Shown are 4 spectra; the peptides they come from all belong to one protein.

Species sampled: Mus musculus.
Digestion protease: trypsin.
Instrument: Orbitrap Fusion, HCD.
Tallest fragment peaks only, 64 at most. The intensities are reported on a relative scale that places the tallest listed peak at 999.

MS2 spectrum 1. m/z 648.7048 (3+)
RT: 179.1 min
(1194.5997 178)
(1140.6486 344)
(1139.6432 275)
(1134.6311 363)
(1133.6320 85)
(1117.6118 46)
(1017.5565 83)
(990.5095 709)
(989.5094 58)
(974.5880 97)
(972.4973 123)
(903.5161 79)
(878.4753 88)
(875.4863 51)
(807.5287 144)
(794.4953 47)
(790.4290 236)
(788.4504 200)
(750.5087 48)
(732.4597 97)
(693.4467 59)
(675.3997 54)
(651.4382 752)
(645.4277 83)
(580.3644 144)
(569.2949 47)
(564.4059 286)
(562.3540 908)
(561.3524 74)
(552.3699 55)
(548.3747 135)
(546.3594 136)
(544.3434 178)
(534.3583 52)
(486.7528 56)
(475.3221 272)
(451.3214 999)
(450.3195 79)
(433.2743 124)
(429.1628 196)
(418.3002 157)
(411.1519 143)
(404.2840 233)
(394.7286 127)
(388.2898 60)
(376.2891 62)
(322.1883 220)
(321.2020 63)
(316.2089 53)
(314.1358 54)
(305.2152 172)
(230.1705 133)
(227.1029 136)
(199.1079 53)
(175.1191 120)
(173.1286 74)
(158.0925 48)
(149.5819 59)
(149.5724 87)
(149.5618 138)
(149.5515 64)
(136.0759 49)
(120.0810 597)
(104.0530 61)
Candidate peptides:
1. [+304.2071]-VASPESDFGVSLK[+304.2071] (99%)
What each peak is:
451.3214 → y1
564.4059 → y2
651.4382 → y3
750.5087 → y4
807.5287 → y5
404.2840 → b1
475.3221 → b2
562.3540 → b3
788.4504 → b5
875.4863 → b6
990.5095 → b7
1194.5997 → b9
544.3434 → b3-H2O
972.4973 → b7-H2O
376.2891 → a1
534.3583 → a3
199.1079 → internal PE-CO
227.1029 → internal PE
314.1358 → internal SPE
429.1628 → internal PESD
120.0810 → Imm-F
305.2152 → cleaved tag

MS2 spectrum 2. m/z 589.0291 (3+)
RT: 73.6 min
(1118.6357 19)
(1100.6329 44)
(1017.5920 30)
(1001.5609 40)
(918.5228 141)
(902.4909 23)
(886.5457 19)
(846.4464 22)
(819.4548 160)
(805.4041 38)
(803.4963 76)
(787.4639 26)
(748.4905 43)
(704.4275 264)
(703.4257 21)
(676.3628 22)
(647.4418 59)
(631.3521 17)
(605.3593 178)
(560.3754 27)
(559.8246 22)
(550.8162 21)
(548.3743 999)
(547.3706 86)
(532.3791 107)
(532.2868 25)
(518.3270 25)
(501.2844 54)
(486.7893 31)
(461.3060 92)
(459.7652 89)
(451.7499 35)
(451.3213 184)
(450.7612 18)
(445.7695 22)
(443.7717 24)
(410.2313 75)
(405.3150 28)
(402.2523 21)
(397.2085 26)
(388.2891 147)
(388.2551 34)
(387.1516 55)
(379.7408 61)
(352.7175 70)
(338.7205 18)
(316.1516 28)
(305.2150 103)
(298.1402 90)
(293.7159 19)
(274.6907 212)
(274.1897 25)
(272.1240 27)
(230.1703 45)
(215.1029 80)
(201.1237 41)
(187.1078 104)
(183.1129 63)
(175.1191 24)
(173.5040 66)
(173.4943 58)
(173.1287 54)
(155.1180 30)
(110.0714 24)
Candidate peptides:
1. VK[+304.2071]GDVDVTVPK[+304.2071] (99%)
What each peak is:
451.3213 → y1
548.3743 → y2
274.6907 → y2 2+
647.4418 → y3
748.4905 → y4
532.3791 → b2
704.4275 → b4
352.7175 → b4 2+
803.4963 → b5
402.2523 → b5 2+
918.5228 → b6
459.7652 → b6 2+
1017.5920 → b7
1118.6357 → b8
559.8246 → b8 2+
450.7612 → b6-H2O 2+
1100.6329 → b8-H2O
550.8162 → b8-H2O 2+
173.1287 → internal VT-CO
183.1129 → internal VT-H2O
187.1078 → internal DV-CO
201.1237 → internal VT
215.1029 → internal DV
272.1240 → internal GDV
298.1402 → internal DVT-H2O
316.1516 → internal DVT
387.1516 → internal GDVD
605.3593 → internal K[+304.2071]GD
305.2150 → cleaved tag

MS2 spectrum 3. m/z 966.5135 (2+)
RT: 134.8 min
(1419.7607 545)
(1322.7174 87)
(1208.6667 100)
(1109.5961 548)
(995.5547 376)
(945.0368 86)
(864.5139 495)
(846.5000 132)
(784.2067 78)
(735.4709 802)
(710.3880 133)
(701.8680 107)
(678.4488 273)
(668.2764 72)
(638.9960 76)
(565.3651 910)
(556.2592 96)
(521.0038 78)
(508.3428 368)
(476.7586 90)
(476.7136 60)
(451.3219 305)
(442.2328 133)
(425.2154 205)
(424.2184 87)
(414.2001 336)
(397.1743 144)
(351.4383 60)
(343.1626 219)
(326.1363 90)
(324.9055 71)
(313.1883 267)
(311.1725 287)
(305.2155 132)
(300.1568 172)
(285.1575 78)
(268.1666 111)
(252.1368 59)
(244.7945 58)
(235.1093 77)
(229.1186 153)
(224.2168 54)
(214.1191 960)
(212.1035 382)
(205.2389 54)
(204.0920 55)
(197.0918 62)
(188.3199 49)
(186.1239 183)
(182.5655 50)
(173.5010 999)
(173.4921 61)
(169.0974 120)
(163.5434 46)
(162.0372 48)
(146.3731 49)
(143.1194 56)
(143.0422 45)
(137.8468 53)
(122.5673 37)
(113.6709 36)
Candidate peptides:
1. VNVEAPNVNMEGLGGK[+304.2071] (99%)
What each peak is:
451.3219 → y1
508.3428 → y2
565.3651 → y3
678.4488 → y4
735.4709 → y5
864.5139 → y6
995.5547 → y7
1109.5961 → y8
1208.6667 → y9
1322.7174 → y10
1419.7607 → y11
710.3880 → y11 2+
214.1191 → b2
313.1883 → b3
442.2328 → b4
846.5000 → y6-H2O
701.8680 → y11-NH3 2+
197.0918 → b2-NH3
424.2184 → b4-H2O
186.1239 → a2
169.0974 → internal AP
212.1035 → internal PN
229.1186 → internal VE
285.1575 → internal GLGG
300.1568 → internal VEA
311.1725 → internal PNV
343.1626 → internal NVE
414.2001 → internal NVEA
425.2154 → internal PNVN
556.2592 → internal PNVNM
305.2155 → cleaved tag

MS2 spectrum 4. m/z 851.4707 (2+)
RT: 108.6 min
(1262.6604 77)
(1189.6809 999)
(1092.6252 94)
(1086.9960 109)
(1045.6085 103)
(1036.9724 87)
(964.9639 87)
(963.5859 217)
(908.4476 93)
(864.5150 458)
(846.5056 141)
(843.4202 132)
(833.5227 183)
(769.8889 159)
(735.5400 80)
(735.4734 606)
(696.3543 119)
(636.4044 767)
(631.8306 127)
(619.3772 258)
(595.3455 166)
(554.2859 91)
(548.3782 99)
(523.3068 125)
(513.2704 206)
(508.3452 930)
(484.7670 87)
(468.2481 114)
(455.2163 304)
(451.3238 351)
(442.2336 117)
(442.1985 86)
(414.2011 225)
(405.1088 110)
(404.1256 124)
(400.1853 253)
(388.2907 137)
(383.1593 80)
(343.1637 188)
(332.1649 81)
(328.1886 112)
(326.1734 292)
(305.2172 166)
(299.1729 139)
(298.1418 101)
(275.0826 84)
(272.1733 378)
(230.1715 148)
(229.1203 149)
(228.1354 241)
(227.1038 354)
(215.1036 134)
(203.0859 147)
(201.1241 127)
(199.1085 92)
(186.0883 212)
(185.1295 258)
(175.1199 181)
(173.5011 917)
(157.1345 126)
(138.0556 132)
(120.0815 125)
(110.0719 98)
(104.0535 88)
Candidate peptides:
1. VDINAPEVEVQGK[+304.2071] (99%)
What each peak is:
451.3238 → y1
508.3452 → y2
636.4044 → y3
735.4734 → y4
864.5150 → y5
963.5859 → y6
1092.6252 → y7
1189.6809 → y8
595.3455 → y8 2+
215.1036 → b2
328.1886 → b3
442.2336 → b4
513.2704 → b5
619.3772 → y3-NH3
846.5056 → y5-H2O
186.0883 → internal NA
199.1085 → internal PE-CO
201.1241 → internal DI-CO
227.1038 → internal PE
228.1354 → internal IN
229.1203 → internal DI
298.1418 → internal APE
299.1729 → internal INA
326.1734 → internal PEV
343.1637 → internal DIN
414.2011 → internal DINA
455.2163 → internal PEVE
554.2859 → internal PEVEV
305.2172 → cleaved tag

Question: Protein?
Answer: AHNAK nucleoprotein (Ahnak, E9Q616).